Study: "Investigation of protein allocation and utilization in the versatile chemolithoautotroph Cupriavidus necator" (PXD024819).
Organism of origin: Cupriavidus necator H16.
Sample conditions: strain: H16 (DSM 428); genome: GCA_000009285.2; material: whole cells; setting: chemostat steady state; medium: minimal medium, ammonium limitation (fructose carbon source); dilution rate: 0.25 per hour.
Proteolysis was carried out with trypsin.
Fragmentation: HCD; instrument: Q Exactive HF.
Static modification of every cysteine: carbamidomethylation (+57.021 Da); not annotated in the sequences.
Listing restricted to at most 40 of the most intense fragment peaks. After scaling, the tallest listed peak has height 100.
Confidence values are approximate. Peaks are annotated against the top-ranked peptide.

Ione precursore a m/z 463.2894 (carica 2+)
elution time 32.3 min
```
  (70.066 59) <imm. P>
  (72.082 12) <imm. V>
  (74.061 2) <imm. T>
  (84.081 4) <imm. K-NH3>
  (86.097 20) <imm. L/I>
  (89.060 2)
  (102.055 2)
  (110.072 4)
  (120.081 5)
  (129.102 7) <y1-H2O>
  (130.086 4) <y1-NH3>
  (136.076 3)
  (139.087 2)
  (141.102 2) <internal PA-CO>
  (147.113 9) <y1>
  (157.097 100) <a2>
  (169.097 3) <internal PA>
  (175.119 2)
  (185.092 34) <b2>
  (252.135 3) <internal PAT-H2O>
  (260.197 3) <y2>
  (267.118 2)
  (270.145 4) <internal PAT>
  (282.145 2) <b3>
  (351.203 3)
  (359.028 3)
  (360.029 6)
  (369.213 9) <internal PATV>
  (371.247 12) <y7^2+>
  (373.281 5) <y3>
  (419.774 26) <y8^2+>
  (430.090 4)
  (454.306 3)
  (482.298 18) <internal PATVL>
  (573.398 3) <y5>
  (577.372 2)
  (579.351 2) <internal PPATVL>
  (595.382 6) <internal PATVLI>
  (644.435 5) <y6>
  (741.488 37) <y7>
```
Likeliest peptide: SPPATVLIK - firm, 99%
Molecular formula: C43H76N10O12
Calculated monoisotopic mass: 924.5644 Da
Precursor mass error: -0.2 ppm
Matched intensity: 90%
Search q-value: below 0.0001
Protein match: Large ribosomal subunit protein uL11 (rplK, Q0K602)
Residues: 73-81
Taxon: Cupriavidus necator
Order not shown by the fragments: T5-V6